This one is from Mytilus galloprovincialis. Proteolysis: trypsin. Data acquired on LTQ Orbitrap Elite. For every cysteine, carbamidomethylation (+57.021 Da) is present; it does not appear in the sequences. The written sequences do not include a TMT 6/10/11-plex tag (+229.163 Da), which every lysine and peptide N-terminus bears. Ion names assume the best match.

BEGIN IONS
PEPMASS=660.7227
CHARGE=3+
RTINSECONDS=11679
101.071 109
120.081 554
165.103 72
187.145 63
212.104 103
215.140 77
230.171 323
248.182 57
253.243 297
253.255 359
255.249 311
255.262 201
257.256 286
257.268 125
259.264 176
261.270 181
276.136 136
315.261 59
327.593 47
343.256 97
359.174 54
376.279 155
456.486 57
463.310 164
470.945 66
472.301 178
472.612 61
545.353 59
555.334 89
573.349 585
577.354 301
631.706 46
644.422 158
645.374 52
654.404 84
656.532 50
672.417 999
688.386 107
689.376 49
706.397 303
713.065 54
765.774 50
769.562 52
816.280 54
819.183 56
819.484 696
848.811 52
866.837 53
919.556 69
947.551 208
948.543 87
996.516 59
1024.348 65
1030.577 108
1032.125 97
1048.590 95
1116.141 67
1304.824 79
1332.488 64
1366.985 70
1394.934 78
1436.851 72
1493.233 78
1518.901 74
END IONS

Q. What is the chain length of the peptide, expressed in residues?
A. 13 residues in total.

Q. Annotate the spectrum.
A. 672.417 (b4), 819.484 (b5), 573.349 (b3), 120.081 (Imm-F), 230.171 (intact tag), 706.397 (y4), 577.354 (y3), 947.551 (b6), 472.301 (b2), 463.310 (y2), 644.422 (a4), 376.279 (y1), 276.136 (int. FQ), 101.071 (Imm-Q), 1030.577 (b7-18), 688.386 (y4-18), 343.256 (b1), 1048.590 (b7), 555.334 (b3-18), 654.404 (b4-18), 215.140 (int. TL), 919.556 (a6), 187.145 (int. TL-28), 545.353 (a3), 315.261 (a1), 689.376 (y4-17)

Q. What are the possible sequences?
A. {"IETVFQTLLENSK": "confident"}

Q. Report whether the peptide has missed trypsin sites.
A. None.

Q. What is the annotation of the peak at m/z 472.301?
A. The peak at m/z 472.301 is b2: the first 2 residues (IE), charge 1+.